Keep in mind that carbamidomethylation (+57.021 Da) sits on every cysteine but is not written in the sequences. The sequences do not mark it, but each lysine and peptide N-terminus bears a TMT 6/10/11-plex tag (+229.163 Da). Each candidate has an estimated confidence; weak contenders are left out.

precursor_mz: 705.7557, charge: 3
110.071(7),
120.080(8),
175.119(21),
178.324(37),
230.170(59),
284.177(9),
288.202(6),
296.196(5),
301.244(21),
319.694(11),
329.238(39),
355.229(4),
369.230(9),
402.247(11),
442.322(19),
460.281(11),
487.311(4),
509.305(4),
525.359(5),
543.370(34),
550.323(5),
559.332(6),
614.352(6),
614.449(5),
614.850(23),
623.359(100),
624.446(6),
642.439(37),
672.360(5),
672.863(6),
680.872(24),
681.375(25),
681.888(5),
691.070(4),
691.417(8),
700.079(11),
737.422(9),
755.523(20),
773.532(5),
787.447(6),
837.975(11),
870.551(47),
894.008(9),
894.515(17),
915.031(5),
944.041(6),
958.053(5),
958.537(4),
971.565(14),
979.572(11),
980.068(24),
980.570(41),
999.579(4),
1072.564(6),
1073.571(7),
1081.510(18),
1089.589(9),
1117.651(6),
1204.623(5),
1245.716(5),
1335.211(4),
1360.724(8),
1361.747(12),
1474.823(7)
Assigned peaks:
y1 175.119
y2 288.202
y3 402.247
y7 1117.651
y7^2+ 559.332
y8 1245.716
y8^2+ 623.359
y9^2+ 680.872
y10^2+ 737.422
y13^2+ 894.008
b1 329.238
b2 442.322
b3 543.370
b4 642.439
b5 755.523
b6 870.551
y6-17 999.579
y7-18^2+ 550.323
y8-18^2+ 614.352
y8-17^2+ 614.850
y9-17^2+ 672.360
b3-18 525.359
a1 301.244
precursor-17^3+ 700.079
internal KE 487.311
intact tag 230.170
y9-17^2+ M+1 672.863
y9^2+ M+1 681.375
y13^2+ M+1 894.515
Call: VLTVIN[Deamidated]QTQKENLR
Confidence in the match: 0.99
Alternatives: none
Modifications: deamidation on N6
Formula: C87[13C]8H165N23[15N]2O28
Calculated monoisotopic mass: 2114.2465 Da
Mass error: -0.6 ppm
Explained intensity: 63%
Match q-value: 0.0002
Organism: Homo sapiens
Stretches of unproven order: T8-E11

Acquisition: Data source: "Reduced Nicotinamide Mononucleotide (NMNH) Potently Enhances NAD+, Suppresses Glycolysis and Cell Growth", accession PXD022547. The analysed material came from Homo sapiens. Recorded for this sample: material: cultured cells. Protease for the digest: trypsin. The fragmentation method was HCD, and the measurements were made on Orbitrap Fusion Lumos.